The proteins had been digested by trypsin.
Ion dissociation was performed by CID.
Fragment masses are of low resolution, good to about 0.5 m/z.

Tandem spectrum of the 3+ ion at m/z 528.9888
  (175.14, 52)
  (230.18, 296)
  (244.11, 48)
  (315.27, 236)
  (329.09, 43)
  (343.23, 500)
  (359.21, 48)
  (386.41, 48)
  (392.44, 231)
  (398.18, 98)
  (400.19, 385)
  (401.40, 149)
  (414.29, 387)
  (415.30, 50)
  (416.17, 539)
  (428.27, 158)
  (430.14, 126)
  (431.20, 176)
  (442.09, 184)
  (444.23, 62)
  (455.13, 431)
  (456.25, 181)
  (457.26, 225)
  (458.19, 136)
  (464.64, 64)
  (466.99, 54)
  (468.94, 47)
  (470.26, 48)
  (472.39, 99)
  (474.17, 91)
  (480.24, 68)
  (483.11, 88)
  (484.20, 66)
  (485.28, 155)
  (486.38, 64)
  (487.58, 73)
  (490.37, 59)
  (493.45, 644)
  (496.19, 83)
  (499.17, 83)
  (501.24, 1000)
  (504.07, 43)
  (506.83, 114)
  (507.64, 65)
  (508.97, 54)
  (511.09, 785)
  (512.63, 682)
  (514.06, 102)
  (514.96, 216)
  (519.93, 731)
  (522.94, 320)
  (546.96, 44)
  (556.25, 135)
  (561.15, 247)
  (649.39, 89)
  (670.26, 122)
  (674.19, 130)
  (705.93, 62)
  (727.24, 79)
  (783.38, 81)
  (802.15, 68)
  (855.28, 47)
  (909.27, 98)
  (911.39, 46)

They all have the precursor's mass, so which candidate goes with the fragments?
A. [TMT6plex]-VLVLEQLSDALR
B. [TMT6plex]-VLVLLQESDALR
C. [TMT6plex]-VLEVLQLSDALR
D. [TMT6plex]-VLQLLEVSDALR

C = [TMT6plex]-VLEVLQLSDALR. Matched ions (b and y): 12 for A, 7 for B, 14 for C and 6 for D.

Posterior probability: 99%
Fragment annotation:
* 175.14 = y1
* 359.21 = y3
* 414.29 = a2
* 457.26 = y4-NH3
* 474.17 = y4
* 512.63 = b7²⁺
* 522.94 = prec-H2O³⁺
* 556.25 = b8²⁺
* 561.15 = y5
* 649.39 = b10²⁺
* 670.26 = b4
* 674.19 = y6
* 705.93 = b11²⁺
* 783.38 = b5
* 911.39 = b6